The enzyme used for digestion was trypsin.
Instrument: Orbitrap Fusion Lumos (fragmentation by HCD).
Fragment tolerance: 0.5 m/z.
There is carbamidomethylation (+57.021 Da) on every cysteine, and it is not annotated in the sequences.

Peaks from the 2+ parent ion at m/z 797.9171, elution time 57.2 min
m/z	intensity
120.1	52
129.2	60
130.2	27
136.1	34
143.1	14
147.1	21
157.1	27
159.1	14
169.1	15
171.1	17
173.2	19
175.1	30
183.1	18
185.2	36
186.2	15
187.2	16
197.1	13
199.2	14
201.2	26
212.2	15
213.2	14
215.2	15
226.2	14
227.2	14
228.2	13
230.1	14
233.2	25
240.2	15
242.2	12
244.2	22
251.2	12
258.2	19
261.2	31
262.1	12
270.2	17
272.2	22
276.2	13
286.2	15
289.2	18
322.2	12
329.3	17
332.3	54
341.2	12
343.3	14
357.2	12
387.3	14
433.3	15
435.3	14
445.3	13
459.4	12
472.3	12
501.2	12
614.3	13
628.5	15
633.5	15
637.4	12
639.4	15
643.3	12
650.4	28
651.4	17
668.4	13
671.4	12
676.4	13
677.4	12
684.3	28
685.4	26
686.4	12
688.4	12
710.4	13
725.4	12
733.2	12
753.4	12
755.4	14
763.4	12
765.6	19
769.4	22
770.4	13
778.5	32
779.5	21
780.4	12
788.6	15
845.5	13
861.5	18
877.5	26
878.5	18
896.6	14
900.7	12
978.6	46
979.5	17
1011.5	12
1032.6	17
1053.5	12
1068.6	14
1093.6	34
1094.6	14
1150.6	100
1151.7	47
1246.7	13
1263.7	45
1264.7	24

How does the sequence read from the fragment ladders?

The precursor appears at m/z 797.9171 with charge 2+; its neutral mass is 1593.820 Da.

With water plus a proton (19.018) as the starting point, the y ladder from the C-terminus reads:
y1 175.1: +156.1 = R
y2 322.2: +147.1 = F
y3 435.3: +113.1 = L/I
y5 650.4: +215.1 = a gap, perhaps K/Q + S, or N + T
y6 778.5: +128.1 = K/Q
y7 877.5: +99.0 = V
y8 978.6: +101.1 = T
y9 1093.6: +115.0 = D
y10 1150.6: +57.0 = G
y11 1263.7: +113.1 = L/I
Interval from the last y ion to the full peptide (MH+): 331.1 = a gap, left open

Starting from a proton (1.007), the b series reads from the N-terminus:
b2 185.2: +184.2 = a gap, perhaps A + L/I, or P + S
b3 332.3: +147.1 = maybe F, or M(+15.99)
b4 445.3: +113.0 = L/I
b ion 1032.6: +587.3 = a gap, left open

b 1032.6 plus y 650.4 differs from the neutral mass plus two protons by 87.2 = S
b 1032.6 plus y 435.3 differs from the neutral mass plus two protons by 127.9 = K/Q

So far the sequence reads {184.2}{147.1}LGDTV(K/Q)S(K/Q)LFR, with masses in place of the unread parts. Mass does not tell L from I, so L stands for either.

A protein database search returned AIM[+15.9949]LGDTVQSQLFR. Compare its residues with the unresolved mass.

184.2 Da is AI, whose residues add up to 184.121.
147.1 Da is M[+15.9949], whose residues add up to 147.035.
The whole peptide comes to 1593.818 Da, against 1593.820 measured.

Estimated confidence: 99%
Ion assignments: y1 (175.1), y2 (322.2), y3 (435.3), y5 (650.4), y6 (778.5), y7 (877.5), y8 (978.6), y9 (1093.6), y10 (1150.6), y11 (1263.7), b2 (185.2), b3 (332.3), b4 (445.3), b10 (1032.6), y11-NH3 (1246.7), y1-H2O or a2 (157.1), imm. F (120.1), y7+i (878.5), y8+i (979.5), y9+i (1094.6), y10+i (1151.7), y11+i (1264.7)